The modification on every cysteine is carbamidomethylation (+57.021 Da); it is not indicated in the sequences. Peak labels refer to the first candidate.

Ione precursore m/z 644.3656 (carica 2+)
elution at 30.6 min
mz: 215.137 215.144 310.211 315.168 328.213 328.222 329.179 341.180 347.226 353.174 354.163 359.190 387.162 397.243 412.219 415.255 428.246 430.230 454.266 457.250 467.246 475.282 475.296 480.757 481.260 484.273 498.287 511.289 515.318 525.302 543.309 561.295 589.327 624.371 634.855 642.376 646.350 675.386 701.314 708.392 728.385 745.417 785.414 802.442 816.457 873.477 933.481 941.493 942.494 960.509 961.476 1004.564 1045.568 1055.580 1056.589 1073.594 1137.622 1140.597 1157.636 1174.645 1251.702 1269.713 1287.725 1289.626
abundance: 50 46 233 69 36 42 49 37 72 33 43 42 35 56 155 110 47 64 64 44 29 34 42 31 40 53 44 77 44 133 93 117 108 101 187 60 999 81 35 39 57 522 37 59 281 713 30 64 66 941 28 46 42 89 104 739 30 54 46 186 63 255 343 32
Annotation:
215.14,b2
310.21,b3-H2O
315.17,y6-NH3 2+
328.22,b3
329.18,internal QSI
347.23,y3
359.19,internal TLSG
387.16,internal GNQS
397.24,b4-H2O
415.26,b4
454.27,b5-H2O
475.28,y4
480.76,y10 2+
515.32,a6
525.30,b6-H2O
543.31,b6
589.33,y5
624.37,b7-H2O
642.38,b7
646.35,y6
728.39,y7-NH3
745.42,y7
816.46,y8
873.48,y9
941.49,b10
942.49,y10-H2O
960.51,y10
1055.58,y11-H2O
1056.59,y11-H2O isotope
1073.59,y11
1174.65,y12
1287.73,prec
Putative peptide: LTLSGAVGNQSIK (prob. 0.99)
PTMs: none; Mass error: -2.1 ppm; Share of listed intensity explained: 77%; Bonds covered: 10 of 12; Organism: Caulobacter vibrioides; Neutral mass: 1286.717 Da

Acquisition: The sample derives from Caulobacter vibrioides NA1000. Sample details: strain: NA1000; material: whole cells. The protein sample was treated with trypsin for digestion. Acquisition instrument: timsTOF Pro.